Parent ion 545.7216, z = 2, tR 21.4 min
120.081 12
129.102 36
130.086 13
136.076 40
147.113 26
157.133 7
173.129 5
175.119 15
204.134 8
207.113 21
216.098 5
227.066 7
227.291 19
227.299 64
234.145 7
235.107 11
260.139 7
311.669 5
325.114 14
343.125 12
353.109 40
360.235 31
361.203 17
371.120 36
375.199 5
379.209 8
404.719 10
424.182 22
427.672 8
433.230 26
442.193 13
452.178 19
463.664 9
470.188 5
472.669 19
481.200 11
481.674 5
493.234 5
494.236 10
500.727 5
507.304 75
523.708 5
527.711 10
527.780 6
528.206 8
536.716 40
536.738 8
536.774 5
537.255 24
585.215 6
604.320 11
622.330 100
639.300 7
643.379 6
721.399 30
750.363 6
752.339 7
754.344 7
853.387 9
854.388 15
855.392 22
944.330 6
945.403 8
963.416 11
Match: KMFC(cam)DM(ox)DK
Confidence: likely, 75%
Lower-ranked matches: KM(ox)FC(cam)DMDK [long shot, 10%]
Precursor neutral mass: 1089.429 Da
Fragment matches for the first candidate: imm F = 120.081, y1-18 = 129.102, y1-17 = 130.086, y1 = 147.113, b2 = 260.139, b7-18^2 = 463.664, b7^2 = 472.669, y7^2 = 481.674, precursor-18^2 = 536.716, b7 = 944.330

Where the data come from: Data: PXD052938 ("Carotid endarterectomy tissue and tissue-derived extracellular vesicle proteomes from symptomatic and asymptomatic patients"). The sample comes from Homo sapiens. Digestion enzyme: trypsin. Fragmentation was carried out by HCD, with Orbitrap Exploris 480 as the instrument.